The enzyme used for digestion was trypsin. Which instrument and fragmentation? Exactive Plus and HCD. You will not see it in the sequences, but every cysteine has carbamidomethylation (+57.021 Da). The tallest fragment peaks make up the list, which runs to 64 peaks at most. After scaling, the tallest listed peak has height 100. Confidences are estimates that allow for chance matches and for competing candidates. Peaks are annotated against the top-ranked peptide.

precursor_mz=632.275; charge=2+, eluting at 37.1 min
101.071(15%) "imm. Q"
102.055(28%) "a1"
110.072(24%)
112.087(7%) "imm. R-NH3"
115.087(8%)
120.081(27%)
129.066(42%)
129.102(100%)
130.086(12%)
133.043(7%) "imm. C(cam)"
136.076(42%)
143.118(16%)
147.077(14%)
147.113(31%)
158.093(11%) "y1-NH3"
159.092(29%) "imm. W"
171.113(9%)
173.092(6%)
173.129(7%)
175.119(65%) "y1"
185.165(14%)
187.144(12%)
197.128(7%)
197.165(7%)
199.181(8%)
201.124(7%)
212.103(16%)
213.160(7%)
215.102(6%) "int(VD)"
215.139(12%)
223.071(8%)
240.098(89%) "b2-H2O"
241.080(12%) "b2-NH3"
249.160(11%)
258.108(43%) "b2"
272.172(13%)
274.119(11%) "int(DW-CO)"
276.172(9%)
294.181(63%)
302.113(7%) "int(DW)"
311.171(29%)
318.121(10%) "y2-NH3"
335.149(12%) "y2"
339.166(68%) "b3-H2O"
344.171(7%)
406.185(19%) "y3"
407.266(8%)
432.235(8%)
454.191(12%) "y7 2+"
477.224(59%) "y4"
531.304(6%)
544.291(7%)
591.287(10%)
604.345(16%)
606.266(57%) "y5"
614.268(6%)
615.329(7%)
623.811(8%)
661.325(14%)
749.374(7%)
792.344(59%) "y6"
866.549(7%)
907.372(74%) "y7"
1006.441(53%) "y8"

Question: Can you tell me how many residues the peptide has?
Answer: It contains 10 residues.

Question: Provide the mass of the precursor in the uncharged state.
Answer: Using (m/z − 1.00728) × 2, the mass is 1262.535 Da.

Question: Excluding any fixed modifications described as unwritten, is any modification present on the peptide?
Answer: No, nothing to report.

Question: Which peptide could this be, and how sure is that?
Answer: EQVDWEAACR
ID confidence: very high
Runners-up: nothing close

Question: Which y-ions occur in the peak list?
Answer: y1, y2, y3, y4, y5, y6, y7 and y8.